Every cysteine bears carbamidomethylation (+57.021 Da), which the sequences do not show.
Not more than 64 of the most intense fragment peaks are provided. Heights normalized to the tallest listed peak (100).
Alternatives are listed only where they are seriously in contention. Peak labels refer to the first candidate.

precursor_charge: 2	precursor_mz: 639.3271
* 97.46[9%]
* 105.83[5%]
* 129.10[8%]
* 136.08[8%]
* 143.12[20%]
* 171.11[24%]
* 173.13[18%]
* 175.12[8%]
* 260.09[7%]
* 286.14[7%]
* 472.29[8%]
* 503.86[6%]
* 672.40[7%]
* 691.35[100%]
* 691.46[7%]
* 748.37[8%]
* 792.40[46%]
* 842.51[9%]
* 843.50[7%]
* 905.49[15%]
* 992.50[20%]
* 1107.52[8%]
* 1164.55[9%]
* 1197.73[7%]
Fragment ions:
y5: 691.35
y6: 792.40
b2: 171.11
y8: 992.50
a2: 143.12
y7: 905.49
y10: 1164.55
y1: 175.12
immonium Y: 136.08
int(GDS): 260.09
b3: 286.14
Peptide: IGDSLTPQQYR
Estimated probability: 99%
Mods: none
Calculated monoisotopic mass: 1276.6412 Da
Intensity explained: 71%
Bonds covered: 7 of 10
Protein match: 4-hydroxyphenylpyruvate dioxygenase (CHLRE_09g398993v5, A0A2K3DET7)
Measured neutral mass: 1276.640 Da

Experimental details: The sample is from Chlamydomonas reinhardtii. Sample details: material: soluble secretome of mating gametes; extract: SDS-PAGE gel slice, tryptic digest. Peptides were generated by digestion with trypsin. Spectra were acquired on Orbitrap Fusion.